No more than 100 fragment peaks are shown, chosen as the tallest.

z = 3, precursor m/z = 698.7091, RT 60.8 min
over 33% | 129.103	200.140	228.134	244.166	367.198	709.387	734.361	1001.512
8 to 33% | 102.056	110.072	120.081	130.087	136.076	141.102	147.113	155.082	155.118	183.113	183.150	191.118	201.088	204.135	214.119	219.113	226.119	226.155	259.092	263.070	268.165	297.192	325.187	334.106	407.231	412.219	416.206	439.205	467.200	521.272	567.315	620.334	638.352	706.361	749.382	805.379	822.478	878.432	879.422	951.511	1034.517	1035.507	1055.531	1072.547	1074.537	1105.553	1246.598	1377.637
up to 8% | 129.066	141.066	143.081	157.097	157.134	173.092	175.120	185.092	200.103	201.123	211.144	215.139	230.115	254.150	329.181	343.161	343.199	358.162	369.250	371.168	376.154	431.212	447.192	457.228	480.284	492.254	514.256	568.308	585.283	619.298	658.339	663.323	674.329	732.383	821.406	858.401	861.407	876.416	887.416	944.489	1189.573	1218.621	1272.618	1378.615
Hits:
  ANSGHPGLPLGAAELAASLYGK: almost certain
Modified residues: none
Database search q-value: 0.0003
Precursor neutral mass: 2093.105 Da
Labelled peaks: {"b8": 734.361, "y7": 709.387, "y3": 367.198, "y1-H2O": 129.103, "b11": 1001.512, "b12": 1072.547, "immonium Y": 136.076, "y2": 204.135, "y6": 638.352, "y1": 147.113, "b5": 467.200, "y8": 822.478, "y5": 567.315, "immonium E": 102.056, "a8": 706.361, "PGL internal": 268.165, "immonium H": 110.072, "a5": 439.205, "y1-NH3": 130.087, "b12-NH3": 1055.531, "y9": 951.511, "y6-H2O": 620.334, "b9^2+": 416.206, "y4": 480.284, "AAS internal": 230.115, "LAAS internal": 343.199, "GAA internal": 200.103, "b10": 944.489, "b14": 1272.618, "b11-H2O^2+": 492.254}
Apparently also in the isolation window: NITTIDM[Oxidation]ALAGVEEVNYPK (3+, m/z 698.68): b2 228.134, y2 244.166, b3 329.181, y3 407.231, y4 521.272, b6 658.339, y6 749.382, b7 805.379, b8 876.416, y7 878.432, y9 1034.517, y10 1105.553

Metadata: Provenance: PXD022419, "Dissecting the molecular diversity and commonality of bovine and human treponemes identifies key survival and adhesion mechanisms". Sample conditions: organism: Treponema pedis; material: cell pellet. The peptides come from proteins digested with trypsin. The instrument used was Q Exactive.